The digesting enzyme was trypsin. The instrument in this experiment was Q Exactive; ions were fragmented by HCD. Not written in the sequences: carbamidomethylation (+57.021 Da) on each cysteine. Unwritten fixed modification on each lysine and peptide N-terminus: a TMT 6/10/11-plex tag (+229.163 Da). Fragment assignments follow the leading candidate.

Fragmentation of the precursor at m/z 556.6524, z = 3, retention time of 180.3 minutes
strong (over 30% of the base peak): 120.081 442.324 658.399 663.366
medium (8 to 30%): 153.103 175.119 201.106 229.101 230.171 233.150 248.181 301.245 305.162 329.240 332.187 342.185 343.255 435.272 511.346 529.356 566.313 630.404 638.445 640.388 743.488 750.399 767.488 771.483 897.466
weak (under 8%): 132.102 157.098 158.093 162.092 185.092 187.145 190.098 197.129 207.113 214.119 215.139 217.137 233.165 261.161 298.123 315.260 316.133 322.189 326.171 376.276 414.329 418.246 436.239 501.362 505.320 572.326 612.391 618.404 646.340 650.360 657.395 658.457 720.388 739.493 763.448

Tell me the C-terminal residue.
Arginine, i.e. R.

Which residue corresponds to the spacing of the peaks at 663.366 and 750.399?
Between the peaks lies a gap of 87.033, matching serine (S), for which the residue mass is 87.032.

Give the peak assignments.
120.08 immonium F; 157.10 internal SP-CO; 158.09 y1-NH3; 175.12 y1; 185.09 internal SP; 201.11 internal PM-CO; 229.10 internal PM; 230.17 intact tag; 233.17 internal IF-CO; 261.16 internal IF; 298.12 internal SPM-H2O; 301.25 a1; 305.16 y2-NH3; 316.13 internal SPM; 322.19 y2; 329.24 b1; 332.19 y5(2+); 342.19 internal PML; 414.33 a2; 418.25 y3-NH3; 435.27 y3; 442.32 b2; 501.36 a3; 511.35 b3-H2O; 529.36 b3; 566.31 y4; 630.40 a4; 640.39 b4-H2O; 646.34 y5-NH3; 658.40 b4; 663.37 y5; 743.49 a5; 750.40 y6; 771.48 b5; 897.47 y7

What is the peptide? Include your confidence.
VLSEIFSPMLFR
Confidence: almost certain, 99%

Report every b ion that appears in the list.
b1, b2, b3, b4 and b5.